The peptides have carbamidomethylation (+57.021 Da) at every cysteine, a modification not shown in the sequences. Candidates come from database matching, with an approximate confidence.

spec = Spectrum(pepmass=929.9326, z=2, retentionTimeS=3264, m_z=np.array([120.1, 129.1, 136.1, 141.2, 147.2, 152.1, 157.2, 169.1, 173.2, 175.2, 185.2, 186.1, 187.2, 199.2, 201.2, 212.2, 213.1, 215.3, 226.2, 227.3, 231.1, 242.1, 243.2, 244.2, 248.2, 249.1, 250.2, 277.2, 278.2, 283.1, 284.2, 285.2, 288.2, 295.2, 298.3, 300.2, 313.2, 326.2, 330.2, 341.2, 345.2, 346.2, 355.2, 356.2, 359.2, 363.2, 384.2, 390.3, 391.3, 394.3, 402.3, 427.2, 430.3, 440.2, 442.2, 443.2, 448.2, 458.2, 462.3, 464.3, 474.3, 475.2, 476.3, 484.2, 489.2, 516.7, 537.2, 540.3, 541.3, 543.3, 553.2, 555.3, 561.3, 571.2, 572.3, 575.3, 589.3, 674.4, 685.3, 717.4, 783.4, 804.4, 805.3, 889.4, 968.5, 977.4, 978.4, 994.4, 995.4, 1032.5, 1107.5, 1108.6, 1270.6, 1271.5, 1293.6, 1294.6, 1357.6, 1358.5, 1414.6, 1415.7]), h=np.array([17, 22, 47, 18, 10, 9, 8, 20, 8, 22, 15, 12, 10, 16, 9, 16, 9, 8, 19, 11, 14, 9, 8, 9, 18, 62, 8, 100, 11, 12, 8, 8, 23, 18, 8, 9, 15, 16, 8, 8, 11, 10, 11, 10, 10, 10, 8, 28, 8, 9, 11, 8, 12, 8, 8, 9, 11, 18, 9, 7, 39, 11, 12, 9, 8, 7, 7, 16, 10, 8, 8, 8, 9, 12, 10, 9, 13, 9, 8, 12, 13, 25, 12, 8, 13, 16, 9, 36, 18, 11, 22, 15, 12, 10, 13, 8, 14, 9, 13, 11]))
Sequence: EFPAGSYLW[Trp->Kynurenin]SQDGEIR
Conf.: 0.90
Modified residues: oxidation to kynurenine on W9
Elemental formula: C83H119N21O28
Mass error: -1.4 ppm
Explained intensity: 41%
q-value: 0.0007
Protein match: Asparagine synthetase B [glutamine-hydrolyzing] (asnB, P22106)
Residues: 174-189
Neutral mass: 1857.851 Da
Residues the ladder does not order: E1-F2, P3-A4, S6-Y7, Q11-D12, G13-E14
Matched peaks: {"175.2": "y1", "288.2": "y2", "474.3": "y4", "717.4": "y6", "804.4": "y7", "994.4": "y8", "1107.5": "y9", "1357.6": "y11", "1414.6": "y12", "277.2": "b2", "157.2": "y1-H2O", "427.2": "b4-H2O", "484.2": "b5-H2O", "571.2": "b6-H2O", "249.1": "a2", "561.3": "a6", "589.3": "y5 or b6", "1270.6": "y10 or b11", "120.1": "imm F", "136.1": "imm Y", "475.2": "y4 isotope", "805.3": "y7 isotope", "995.4": "y8 isotope", "1108.6": "y9 isotope", "1358.5": "y11 isotope", "1415.7": "y12 isotope"}

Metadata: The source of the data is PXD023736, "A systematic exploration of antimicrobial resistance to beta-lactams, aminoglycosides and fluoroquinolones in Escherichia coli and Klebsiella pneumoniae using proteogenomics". Sample from Escherichia coli. Sample conditions: material: cell pellet; medium: Mueller-Hinton II broth; time: overnight culture. Protease used: trypsin. Instrument used: Orbitrap Fusion Lumos. Fragmentation used: HCD. Fragment masses are of low resolution, good to about 0.5 m/z.